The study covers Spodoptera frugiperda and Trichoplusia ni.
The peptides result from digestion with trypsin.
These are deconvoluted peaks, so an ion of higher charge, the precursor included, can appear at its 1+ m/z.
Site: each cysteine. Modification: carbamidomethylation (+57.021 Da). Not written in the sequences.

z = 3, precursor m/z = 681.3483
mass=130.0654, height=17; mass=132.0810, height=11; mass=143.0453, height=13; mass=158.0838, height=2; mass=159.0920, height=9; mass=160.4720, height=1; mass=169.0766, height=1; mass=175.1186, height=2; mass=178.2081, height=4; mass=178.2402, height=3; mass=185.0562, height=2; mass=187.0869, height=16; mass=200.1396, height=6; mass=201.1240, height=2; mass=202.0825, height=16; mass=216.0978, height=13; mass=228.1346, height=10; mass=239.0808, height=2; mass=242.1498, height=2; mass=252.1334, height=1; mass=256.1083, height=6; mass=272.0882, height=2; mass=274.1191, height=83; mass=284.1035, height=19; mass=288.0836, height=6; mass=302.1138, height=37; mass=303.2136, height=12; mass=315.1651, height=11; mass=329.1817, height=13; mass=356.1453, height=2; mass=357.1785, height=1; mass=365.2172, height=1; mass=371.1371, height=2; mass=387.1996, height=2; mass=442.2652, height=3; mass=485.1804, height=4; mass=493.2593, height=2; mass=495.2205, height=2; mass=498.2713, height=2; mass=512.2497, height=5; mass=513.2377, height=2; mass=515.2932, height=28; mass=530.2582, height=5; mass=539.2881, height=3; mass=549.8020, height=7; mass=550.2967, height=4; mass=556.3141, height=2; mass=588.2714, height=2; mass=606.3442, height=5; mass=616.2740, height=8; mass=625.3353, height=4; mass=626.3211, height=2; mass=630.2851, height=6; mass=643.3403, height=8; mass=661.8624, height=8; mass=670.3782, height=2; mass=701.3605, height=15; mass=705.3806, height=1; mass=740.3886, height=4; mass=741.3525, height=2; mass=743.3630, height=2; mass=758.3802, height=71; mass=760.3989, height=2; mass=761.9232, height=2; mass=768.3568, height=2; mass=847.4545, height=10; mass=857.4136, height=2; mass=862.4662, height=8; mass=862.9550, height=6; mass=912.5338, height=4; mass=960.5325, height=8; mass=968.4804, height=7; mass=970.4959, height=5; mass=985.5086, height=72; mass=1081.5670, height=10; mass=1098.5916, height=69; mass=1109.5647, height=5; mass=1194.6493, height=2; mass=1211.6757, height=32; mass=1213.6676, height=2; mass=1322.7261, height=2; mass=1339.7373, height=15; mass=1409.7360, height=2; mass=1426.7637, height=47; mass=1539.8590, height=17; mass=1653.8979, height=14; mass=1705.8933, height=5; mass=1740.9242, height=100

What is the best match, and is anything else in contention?
DWSNLSQILNLGGEPDRK (prob. 99%)

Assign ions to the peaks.
y2 +RK at 303.21 | y4 +PD at 515.29 | y6 +GE at 701.36 | y7 +G at 758.38 | y9 +NL at 985.51 | y9(2+) at 493.26 | y10 +L at 1098.59 | y10(2+) at 549.80 | y11 +I at 1211.68 | y11(2+) at 606.34 | y12 +Q at 1339.74 | y12(2+) at 670.38 | y13 +S at 1426.76 | y14 +L at 1539.86 | y15 +N at 1653.90 | y16 +S at 1740.92 | b2 +DW at 302.11 | b5 +SNL at 616.27 | y4-17 at 498.27 | y5-18 at 626.32 | y7-17 at 741.35 | y9-17 at 968.48 | y10-17 at 1081.57 | y11-17 at 1194.65 | y12-17 at 1322.73 | y12-17(2+) at 661.86 | y13-17 at 1409.74 | y13-17(2+) at 705.38 | y14-17(2+) at 761.92 | b2-18 at 284.10 | b3-18 at 371.14 | b4-18 at 485.18 | a2 at 274.12 | internal NL-28 at 200.14 | internal LS at 201.12 | internal SN at 202.08 | internal SQ at 216.10 | internal NL at 228.13 | internal QI at 242.15 | internal SNL at 315.17 | internal LSQ at 329.18 | internal LGGE at 357.18 | internal LSQI at 442.27 | imm W at 159.09

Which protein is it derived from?
LOW QUALITY PROTEIN: egalitarian protein homolog (LOC113502872, A0A7E5WI14, Trichoplusia ni), residues 769 to 786; it is shared, with other genes numbering 1.

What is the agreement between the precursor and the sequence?
Theoretical m/z = 681.3482, thus error = +0.1 ppm.

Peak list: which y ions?
y2, y4, y6, y7, y9, y10, y11, y12, y13, y14, y15 and y16.

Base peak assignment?
m/z 1740.9242 corresponds to y16, i.e. the last 16 residues (SNLSQILNLGGEPDRK), charge 1+.